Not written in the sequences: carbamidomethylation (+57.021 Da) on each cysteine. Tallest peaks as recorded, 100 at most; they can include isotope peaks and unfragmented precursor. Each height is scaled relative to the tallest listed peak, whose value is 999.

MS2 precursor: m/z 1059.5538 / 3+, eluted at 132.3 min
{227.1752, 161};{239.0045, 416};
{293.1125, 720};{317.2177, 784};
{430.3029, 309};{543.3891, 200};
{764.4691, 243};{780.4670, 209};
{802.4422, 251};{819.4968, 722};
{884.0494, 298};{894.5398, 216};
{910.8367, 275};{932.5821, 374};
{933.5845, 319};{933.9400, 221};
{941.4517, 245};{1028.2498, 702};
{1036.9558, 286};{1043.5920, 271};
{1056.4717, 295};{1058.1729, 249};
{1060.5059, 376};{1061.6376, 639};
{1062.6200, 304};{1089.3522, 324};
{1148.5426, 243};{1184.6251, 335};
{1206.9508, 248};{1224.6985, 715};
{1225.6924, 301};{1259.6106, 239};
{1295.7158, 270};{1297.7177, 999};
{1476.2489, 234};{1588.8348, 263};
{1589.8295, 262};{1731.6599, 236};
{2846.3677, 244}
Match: ILSSASSRPDGLLYEYEAYELFELIGIK, 90%
Error: +2.1 ppm; Bond coverage: 12 of 27; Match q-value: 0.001; Protein's organism: Giardia intestinalis; Neutral mass: 3175.640 Da; Residues the ladder does not order: S3-R8, P9-L12, Y14-E17, F22-E23, G26-K28
Annotation:
* 1297.7177 = b13
* 317.2177 = y3
* 819.4968 = y7
* 293.1125 = int(YE)
* 1224.6985 = y10
* 1061.6376 = y9
* 932.5821 = y8
* 1184.6251 = b12
* 933.5845 = y8 isotope
* 430.3029 = y4
* 1225.6924 = y10 isotope
* 1295.7158 = y11
* 1588.8348 = p^2+
* 802.4422 = b8
* 941.4517 = b17^2+
* 543.3891 = y5
* 227.1752 = b2

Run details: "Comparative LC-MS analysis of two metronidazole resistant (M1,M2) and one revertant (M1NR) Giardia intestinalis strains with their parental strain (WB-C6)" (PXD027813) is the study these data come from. The sample originates from Giardia lamblia ATCC 50803. Sample conditions: material: trophozoite cells; medium: TYI-S-33; strain: WB-C6; genotype: parental, metronidazole sensitive. Digest: trypsin. Fragment spectra were generated by HCD and measured on Q Exactive Plus.